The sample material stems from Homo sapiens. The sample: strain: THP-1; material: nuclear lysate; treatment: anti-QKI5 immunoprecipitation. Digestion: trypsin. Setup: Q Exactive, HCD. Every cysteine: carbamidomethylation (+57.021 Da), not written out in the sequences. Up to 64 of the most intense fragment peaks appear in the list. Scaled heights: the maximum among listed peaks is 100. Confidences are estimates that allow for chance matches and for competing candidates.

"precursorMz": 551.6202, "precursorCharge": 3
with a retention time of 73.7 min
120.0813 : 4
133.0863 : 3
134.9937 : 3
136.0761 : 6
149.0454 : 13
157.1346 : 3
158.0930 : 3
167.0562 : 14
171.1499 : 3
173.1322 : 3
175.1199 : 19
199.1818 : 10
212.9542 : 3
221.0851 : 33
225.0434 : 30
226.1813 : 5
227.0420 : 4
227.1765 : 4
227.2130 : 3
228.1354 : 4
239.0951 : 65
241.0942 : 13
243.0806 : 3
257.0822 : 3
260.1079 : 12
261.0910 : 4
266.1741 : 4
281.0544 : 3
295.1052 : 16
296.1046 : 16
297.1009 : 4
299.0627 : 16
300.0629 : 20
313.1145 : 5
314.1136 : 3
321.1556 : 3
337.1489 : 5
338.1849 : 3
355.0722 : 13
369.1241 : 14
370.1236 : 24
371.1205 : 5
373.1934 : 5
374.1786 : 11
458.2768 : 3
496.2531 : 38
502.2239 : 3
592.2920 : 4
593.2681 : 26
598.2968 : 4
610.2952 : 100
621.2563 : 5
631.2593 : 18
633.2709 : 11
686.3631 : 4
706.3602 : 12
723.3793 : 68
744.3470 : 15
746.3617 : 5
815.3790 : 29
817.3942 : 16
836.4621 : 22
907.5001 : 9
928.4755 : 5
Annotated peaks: Imm-Y = 136.0761; y1-NH3 = 158.0930; y1 = 175.1199; int. IL-CO = 199.1818; int. IL = 227.1765; int. LN = 228.1354; b2-NH3 = 243.0806; b2 = 260.1079; int. ME = 261.0910; y2-NH3 = 321.1556; y2 = 338.1849; b3 = 373.1934; y4 = 496.2531; y5-H2O = 592.2920; y5-NH3 = 593.2681; y5 = 610.2952; b5 = 633.2709; y6-NH3 = 706.3602; y6 = 723.3793; b6 = 746.3617; b7 = 817.3942; y7 = 836.4621; y8 = 907.5001
Putative IDs:
* MQLMELAILNGTYR, 99%
Modifications: none | Theoretical neutral mass: 1651.8426 Da | Precursor mass error: -2.3 ppm | Matched intensity: 46% | Cleavages seen: 10 of 13 | Observed mass: 1651.839 Da | Order not fixed by the main ion series: M1-Q2, M4-E5, G11-T12